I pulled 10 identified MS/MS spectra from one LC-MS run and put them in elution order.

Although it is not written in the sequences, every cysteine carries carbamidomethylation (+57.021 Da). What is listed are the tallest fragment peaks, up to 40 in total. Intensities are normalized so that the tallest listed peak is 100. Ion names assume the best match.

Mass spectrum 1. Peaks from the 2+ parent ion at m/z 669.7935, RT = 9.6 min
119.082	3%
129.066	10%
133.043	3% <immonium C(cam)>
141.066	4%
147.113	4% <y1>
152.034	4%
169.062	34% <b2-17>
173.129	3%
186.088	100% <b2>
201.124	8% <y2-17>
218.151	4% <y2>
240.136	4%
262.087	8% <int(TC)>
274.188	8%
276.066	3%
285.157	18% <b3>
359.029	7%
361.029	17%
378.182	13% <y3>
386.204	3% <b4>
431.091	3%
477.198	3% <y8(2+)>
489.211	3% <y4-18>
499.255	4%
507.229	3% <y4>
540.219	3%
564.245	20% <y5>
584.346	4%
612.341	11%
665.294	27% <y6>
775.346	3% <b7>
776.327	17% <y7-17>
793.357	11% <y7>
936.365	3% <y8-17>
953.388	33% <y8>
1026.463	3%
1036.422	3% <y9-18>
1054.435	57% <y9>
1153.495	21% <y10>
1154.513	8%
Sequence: GQVTCQTGECAK, 99%
Backbone bonds with an ion: 10 of 11

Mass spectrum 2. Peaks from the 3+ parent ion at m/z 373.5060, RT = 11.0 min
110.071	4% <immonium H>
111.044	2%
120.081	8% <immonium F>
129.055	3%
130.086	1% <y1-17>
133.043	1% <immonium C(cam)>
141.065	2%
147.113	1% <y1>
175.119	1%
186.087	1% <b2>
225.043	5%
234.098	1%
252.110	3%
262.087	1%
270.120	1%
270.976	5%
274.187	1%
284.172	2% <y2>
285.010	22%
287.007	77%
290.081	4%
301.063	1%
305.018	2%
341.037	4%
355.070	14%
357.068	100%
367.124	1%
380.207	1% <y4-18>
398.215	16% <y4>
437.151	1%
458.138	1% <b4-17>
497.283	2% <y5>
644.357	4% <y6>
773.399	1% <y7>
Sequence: ANCEFVGGHK, 90%
Backbone bonds with an ion: 7 of 9; From protein: Transcobalamin-2 (TCN2, A0A8C0TJF2); Residues: 116-125

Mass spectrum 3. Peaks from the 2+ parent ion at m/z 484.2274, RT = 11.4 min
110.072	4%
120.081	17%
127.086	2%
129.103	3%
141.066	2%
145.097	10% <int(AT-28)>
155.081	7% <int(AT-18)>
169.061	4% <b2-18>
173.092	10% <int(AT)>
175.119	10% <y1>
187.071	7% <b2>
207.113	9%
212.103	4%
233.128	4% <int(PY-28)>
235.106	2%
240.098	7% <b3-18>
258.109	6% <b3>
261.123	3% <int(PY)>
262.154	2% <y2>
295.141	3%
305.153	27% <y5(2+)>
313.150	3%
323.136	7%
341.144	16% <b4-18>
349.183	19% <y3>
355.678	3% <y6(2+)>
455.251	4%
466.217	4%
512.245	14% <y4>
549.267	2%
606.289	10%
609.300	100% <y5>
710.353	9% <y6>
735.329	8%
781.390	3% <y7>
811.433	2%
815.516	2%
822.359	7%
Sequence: EGATPYSSR, 99%
Backbone bonds with an ion: 7 of 8

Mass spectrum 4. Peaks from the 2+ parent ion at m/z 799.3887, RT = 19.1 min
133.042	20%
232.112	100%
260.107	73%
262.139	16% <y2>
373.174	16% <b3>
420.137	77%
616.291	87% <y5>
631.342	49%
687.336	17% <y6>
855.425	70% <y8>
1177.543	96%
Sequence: KEDLEQPAAPQEDK, 90%
Backbone bonds with an ion: 5 of 13; From protein: Gamma-synuclein (SNCG, A0A8C0LYY3); Residues: 97-110

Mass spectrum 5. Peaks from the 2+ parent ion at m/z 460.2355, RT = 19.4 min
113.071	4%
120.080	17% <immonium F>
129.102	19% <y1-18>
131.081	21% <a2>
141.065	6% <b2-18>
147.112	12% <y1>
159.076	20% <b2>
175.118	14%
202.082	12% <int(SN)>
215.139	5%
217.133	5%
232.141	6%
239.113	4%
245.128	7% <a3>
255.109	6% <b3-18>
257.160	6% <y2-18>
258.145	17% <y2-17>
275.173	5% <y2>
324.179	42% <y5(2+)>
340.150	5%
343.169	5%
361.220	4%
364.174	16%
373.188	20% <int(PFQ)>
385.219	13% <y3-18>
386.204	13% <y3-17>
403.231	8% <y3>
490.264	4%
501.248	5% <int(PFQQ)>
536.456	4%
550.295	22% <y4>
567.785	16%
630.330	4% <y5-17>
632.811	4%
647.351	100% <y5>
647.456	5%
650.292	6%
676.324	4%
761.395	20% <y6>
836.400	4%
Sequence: ASNPFQQK, 99%
Backbone bonds with an ion: 6 of 7

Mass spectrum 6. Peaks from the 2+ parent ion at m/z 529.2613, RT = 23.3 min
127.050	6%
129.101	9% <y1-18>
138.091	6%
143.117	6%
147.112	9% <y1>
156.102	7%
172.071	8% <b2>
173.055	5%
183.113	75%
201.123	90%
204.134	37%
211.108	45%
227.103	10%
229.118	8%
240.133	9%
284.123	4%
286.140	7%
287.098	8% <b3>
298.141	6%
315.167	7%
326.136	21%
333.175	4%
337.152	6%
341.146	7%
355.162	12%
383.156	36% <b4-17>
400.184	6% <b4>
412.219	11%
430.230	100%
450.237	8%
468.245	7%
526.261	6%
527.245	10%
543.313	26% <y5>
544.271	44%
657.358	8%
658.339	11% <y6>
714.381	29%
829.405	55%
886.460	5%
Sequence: GNDIDPEAVK, 90%
Backbone bonds with an ion: 5 of 9

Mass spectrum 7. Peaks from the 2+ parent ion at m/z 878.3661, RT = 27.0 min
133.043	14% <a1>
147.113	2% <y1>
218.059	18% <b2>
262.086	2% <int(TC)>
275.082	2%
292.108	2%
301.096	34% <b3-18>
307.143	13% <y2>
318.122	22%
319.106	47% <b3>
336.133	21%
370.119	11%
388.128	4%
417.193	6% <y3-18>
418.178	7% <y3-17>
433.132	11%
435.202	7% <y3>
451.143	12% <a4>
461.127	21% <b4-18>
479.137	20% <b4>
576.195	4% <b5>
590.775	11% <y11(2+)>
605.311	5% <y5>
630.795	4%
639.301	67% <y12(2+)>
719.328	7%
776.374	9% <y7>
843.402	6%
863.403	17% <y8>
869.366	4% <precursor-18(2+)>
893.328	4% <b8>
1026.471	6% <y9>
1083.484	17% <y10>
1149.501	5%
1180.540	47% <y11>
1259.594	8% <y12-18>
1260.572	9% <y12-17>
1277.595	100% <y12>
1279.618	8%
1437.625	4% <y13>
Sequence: CGTCPPGYSGNGIQCK, 99%
Backbone bonds with an ion: 12 of 15

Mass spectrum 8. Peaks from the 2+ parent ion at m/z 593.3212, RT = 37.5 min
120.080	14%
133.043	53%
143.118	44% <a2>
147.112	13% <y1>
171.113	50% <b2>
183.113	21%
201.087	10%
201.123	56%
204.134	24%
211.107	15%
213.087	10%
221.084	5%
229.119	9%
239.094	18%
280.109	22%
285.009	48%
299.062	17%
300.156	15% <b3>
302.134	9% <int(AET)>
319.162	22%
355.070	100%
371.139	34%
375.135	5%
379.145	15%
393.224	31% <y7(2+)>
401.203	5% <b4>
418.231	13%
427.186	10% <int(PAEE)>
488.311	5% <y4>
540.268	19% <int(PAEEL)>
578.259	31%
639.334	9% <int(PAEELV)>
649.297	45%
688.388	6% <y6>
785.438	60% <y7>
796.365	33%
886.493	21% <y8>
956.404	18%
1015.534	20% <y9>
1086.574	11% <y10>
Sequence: VAETPAEELVK, 99%
Backbone bonds with an ion: 7 of 10

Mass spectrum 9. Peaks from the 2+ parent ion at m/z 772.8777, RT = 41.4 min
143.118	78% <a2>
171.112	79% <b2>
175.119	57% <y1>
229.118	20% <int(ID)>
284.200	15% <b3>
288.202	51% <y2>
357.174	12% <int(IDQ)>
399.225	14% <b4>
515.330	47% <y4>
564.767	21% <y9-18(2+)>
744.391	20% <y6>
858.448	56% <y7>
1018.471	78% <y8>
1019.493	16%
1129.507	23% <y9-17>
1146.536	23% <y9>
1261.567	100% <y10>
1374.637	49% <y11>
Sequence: AVIDQCNNDNILR, 99%
Backbone bonds with an ion: 9 of 12

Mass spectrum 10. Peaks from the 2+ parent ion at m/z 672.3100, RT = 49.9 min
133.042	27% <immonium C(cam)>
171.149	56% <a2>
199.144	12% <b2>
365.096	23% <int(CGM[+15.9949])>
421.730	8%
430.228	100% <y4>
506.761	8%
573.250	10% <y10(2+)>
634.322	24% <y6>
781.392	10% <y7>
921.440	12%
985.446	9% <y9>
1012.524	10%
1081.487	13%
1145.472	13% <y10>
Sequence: VVCGM[+15.9949]FGFPGEK, 90%
Backbone bonds with an ion: 5 of 11

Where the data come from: Source organism: Canis lupus familiaris. Serum-free media cleared by stepwise centrifugation and 0.22 µm filtration; sEVs pelleted by ultracentrifugation (P100); TCA precipitation; DTT/iodoacetic acid; trypsin; SCX and C18 tip cleanup; EASY-nLC 1200 with Q Exactive Plus, data-dependent MS/MS. Sample conditions: strain: MDCK; material: small extracellular vesicles (100,000 g pellet) from conditioned medium; medium: culture medium without fetal bovine serum. Proteins were proteolysed with trypsin.